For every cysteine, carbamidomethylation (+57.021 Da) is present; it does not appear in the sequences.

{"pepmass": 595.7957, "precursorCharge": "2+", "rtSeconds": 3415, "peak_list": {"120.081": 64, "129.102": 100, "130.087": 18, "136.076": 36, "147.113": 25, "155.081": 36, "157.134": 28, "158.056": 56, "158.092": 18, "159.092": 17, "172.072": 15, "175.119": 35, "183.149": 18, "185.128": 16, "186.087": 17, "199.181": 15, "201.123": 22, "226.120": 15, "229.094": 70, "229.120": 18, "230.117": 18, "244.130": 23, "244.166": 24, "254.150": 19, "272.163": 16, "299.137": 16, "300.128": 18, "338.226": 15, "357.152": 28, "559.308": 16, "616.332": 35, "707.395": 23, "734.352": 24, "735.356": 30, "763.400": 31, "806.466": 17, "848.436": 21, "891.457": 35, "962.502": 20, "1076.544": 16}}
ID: (+43.01)-NAAGAFGPDLSK
Chance of being right: 90%
PTMs: carbamylation on the N-terminus
Bond coverage: 8 of 11
Measured neutral mass: 1189.577 Da
Fragment matches:
y1 147.113
y5 559.308
y6 616.332
y7 763.400
y9 891.457
y10 962.502
b1 158.056
b2 229.094
b3 300.128
b4 357.152
y1-18 129.102
y1-17 130.087
imm F 120.081

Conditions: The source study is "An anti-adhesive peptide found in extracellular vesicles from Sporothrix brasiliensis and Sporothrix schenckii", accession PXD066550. Species: Sporothrix sp. Digested with trypsin. Spectra were recorded on Orbitrap Exploris 480 using HCD fragmentation.